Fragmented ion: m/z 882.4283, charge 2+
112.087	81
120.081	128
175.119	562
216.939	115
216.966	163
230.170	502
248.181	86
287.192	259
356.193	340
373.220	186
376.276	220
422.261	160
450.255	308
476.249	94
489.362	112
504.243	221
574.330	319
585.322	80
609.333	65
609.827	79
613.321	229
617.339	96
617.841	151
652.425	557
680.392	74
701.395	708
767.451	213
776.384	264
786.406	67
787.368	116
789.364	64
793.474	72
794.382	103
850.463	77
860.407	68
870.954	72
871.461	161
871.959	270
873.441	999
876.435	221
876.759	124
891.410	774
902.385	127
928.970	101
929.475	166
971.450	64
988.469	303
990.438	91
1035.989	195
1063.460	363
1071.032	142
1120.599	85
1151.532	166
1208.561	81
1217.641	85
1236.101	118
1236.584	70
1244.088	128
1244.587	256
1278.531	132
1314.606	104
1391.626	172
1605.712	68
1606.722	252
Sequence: (tmt)-GYYYN(deam)GDSAGLPTR (very high, 99%)
Elemental formula: C76[13C]4H115N18[15N]O26
Calculated monoisotopic mass: 1762.8365 Da
Precursor error: +3.1 ppm
Share of listed intensity explained: 52%
Backbone bonds with an ion: 8 of 13
Fragment annotation:
- y1, 175.119
- y3, 373.220
- y7, 701.395
- y9, 873.441
- y10, 988.469
- y11, 1151.532
- y12, 1314.606
- b1, 287.192
- b2, 450.255
- b3, 613.321
- b4, 776.384
- b5, 891.410
- b7, 1063.460
- b11, 1391.626
- y3-NH3, 356.193
- y10-NH3, 971.450
- a2, 422.261
- a3, 585.322
- imm(R-NH3), 112.087
- tag ion, 230.170

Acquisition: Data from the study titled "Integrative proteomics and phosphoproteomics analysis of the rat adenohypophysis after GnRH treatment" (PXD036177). Sample organism: Rattus norvegicus. Protease used: trypsin. Instrument used: Q Exactive HF. Fragmentation used: HCD.